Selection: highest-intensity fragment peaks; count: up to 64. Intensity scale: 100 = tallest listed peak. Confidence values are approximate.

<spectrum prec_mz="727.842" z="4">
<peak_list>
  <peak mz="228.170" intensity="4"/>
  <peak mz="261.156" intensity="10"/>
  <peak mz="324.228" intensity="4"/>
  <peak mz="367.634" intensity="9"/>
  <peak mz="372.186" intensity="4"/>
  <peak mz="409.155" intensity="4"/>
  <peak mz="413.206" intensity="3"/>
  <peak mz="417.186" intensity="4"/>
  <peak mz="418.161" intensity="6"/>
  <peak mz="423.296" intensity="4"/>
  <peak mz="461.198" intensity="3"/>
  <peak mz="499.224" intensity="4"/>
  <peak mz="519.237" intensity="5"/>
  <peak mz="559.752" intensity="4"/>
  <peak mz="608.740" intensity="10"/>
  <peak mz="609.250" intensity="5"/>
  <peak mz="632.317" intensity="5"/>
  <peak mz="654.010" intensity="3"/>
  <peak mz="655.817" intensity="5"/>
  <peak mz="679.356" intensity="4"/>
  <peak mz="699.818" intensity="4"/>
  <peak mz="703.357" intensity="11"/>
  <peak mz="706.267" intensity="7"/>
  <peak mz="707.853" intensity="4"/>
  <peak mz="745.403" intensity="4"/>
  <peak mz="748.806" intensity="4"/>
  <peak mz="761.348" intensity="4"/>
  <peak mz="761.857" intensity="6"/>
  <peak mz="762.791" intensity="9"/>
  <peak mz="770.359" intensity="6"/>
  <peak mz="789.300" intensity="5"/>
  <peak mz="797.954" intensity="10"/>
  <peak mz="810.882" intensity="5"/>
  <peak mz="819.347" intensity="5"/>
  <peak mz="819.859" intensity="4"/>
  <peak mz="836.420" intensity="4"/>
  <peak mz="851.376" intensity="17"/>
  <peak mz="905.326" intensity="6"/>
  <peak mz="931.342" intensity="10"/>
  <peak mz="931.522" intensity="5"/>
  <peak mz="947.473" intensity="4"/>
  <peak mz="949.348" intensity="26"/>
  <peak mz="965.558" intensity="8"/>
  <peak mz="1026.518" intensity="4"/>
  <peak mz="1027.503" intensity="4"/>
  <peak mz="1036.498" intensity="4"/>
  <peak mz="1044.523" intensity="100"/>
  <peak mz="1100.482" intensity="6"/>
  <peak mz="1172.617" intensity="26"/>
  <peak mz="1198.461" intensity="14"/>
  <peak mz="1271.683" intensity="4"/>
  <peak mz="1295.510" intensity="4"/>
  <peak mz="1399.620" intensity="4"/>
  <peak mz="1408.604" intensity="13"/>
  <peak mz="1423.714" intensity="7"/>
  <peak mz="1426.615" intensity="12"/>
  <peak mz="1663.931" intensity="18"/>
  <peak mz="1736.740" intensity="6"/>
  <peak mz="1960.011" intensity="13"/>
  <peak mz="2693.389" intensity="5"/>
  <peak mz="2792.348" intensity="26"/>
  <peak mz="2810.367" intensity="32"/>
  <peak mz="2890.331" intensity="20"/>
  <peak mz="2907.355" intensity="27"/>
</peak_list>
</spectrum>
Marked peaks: y2 at 261.156 | y4 at 519.237 | y5 at 632.317 | y6 at 745.403 | y8 at 947.473 | y9 at 1044.523 | y10 at 1172.617 | y11 at 1271.683 | y14++ at 797.954 | y17 at 1960.011 | y17+++ at 654.010 | b6++ at 367.634 | b7++ at 418.161 | b8 at 949.348 | b12++ at 706.267 | b13++ at 762.791 | b14++ at 819.347 | b15 at 1736.740 | y3-H2O at 372.186 | y9-H2O at 1026.518 | y9-NH3 at 1027.503 | y15-H3PO4 at 1663.931 | y17-H3PO4++ at 931.522 | b5-H3PO4 at 499.224 | b7-H2O++ at 409.155 | b8-H3PO4 at 851.376 | b8-H2O at 931.342 | b11-H3PO4++ at 608.740 | b13-H3PO4 at 1426.615 | b14-H3PO4++ at 770.359 | precursor-H3PO4++++ at 703.357 | internal VK at 228.170 | internal PLL at 324.228 | internal PSDL at 413.206 | internal PLLV at 423.296
Peptide candidates:
* RTGS(+79.97)DHTNPTS(+79.97)PLLVKPSDLLEENK 55%
* RT(+79.97)GSDHTNPTS(+79.97)PLLVKPSDLLEENK 30%
* RTGS(+79.97)DHTNPT(+79.97)SPLLVKPSDLLEENK 5%
The fragments leave the site open.
Source protein: RalBP1-associated Eps domain-containing protein 1 (REPS1, Q96D71) | Residues: 472-496 | Observed mass: 2907.339 Da

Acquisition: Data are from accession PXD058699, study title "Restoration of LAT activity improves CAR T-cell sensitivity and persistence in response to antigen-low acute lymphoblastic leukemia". The sample was sourced from Homo sapiens. enzyme=trypsin. Acquisition instrument: Q Exactive HF-X. Fragment peaks have been charge-reduced to 1+ wherever their charge could be determined.